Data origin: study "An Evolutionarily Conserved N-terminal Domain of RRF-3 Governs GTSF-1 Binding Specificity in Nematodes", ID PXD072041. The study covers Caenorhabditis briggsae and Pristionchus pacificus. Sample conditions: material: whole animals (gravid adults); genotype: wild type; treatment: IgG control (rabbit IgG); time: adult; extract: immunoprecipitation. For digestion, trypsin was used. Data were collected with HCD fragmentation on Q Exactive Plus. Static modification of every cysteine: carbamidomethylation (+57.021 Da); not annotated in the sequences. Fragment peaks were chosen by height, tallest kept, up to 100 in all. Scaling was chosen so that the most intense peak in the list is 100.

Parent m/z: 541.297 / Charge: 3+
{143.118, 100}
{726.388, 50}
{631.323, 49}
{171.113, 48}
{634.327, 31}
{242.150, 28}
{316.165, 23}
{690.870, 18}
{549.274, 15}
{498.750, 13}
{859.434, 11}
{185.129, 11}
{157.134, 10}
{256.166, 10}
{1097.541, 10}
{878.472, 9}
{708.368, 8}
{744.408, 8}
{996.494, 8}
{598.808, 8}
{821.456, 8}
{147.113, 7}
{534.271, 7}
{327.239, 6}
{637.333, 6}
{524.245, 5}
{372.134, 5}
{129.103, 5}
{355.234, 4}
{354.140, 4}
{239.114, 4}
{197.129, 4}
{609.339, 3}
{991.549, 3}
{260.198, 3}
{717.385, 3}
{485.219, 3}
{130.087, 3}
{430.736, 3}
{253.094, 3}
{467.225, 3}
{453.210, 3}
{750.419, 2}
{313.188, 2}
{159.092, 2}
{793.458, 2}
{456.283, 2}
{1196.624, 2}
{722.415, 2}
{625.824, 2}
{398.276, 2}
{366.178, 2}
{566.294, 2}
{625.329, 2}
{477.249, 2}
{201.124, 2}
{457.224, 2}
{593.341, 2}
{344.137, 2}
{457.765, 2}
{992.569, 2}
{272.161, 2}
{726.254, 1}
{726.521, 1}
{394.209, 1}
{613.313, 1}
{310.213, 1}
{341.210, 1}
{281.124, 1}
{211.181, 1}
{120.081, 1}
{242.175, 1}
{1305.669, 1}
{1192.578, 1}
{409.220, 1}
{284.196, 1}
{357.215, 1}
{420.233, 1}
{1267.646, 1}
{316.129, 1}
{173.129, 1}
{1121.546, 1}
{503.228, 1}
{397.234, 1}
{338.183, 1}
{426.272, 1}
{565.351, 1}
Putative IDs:
- GIALAVTHDIPGGCIK 99%
Intensity explained: 86%
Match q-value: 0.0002
Protein: Collagen (WBGene00274166, A0A454XYF8)
Protein positions: 126-141
Observed mass: 1620.869 Da
Ions assigned: 147.113 is y1, 260.198 is y2, 477.249 is y4, 534.271 is y5, 631.323 is y6, 316.165 is y6++, 744.408 is y7, 859.434 is y8, 996.494 is y9, 498.750 is y9++, 1097.541 is y10, 549.274 is y10++, 598.808 is y11++, 1267.646 is y12, 634.327 is y12++, 690.870 is y13++, 726.388 is y14++, 171.113 is b2, 242.150 is b3, 355.234 is b4, 426.272 is b5, 878.472 is b9, 991.549 is b10, 129.103 is y1-H2O, 130.087 is y1-NH3, 717.385 is y14-H2O++, 430.736 is b9-H2O++, 143.118 is a2, 327.239 is a4, 398.276 is a5, 157.134 is internal-IA-CO, 173.129 is internal-VT-CO, 185.129 is internal-IA, 201.124 is internal-VT, 239.114 is internal-TH, 253.094 is internal-HD, 256.166 is internal-ALA, 272.161 is internal-AVT, 284.196 is internal-LAV, 338.183 is internal-VTH, 354.140 is internal-THD, 366.178 is internal-HDI, 372.134 is internal-PGGC, 409.220 is internal-AVTH, 453.210 is internal-VTHD, 467.225 is internal-THDI, 485.219 is internal-PGGCI